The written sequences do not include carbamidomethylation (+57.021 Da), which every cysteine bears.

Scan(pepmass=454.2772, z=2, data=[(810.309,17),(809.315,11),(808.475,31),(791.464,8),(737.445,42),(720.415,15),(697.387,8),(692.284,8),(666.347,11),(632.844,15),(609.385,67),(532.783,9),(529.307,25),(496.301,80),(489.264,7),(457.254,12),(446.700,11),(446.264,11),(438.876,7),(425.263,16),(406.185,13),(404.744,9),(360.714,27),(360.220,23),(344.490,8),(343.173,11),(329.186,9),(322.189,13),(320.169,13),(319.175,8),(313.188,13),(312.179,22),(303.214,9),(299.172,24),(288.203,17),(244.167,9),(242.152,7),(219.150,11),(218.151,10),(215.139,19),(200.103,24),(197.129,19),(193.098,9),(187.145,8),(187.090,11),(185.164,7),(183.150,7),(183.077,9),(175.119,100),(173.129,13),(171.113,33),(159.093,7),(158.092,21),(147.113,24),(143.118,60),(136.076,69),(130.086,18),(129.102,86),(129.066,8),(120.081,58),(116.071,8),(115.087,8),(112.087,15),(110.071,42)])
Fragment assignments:
175.119	y1
312.179	y2
425.263	y3
496.301	y4
609.385	y5
737.445	y6
808.475	y7
404.744	y7 2+
171.113	b2
299.172	b3
158.092	y1-NH3
720.415	y6-NH3
360.714	y6-NH3 2+
143.118	a2
200.103	AQ internal
242.152	QI internal
313.188	AQI internal
322.189	ALH internal
110.071	imm(H)
112.087	imm(R-NH3)
Matches: {"VAQIALHR": "99%"}
Modified residues: none; Monoisotopic mass: 906.5399 Da; Precursor mass error: -0.1 ppm; Matched intensity: 49%; Backbone bonds with an ion: 7 of 7; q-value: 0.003; Source protein: Semaphorin-3B (SEMA3B, Q13214); Precursor neutral mass: 906.540 Da

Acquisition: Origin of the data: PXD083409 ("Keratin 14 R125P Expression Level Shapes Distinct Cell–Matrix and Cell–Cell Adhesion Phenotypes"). Source organism: Homo sapiens. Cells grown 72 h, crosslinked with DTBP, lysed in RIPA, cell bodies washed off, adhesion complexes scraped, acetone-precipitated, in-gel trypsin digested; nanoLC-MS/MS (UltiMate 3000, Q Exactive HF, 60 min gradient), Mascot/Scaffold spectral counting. Sample details: material: integrin adhesion complexes from keratinocytes; time: 72 h culture; extract: DTBP-crosslinked integrin adhesion complex isolation, in-gel trypsin digestion. The digesting enzyme was trypsin. Tandem mass spectra were obtained on Q Exactive HF.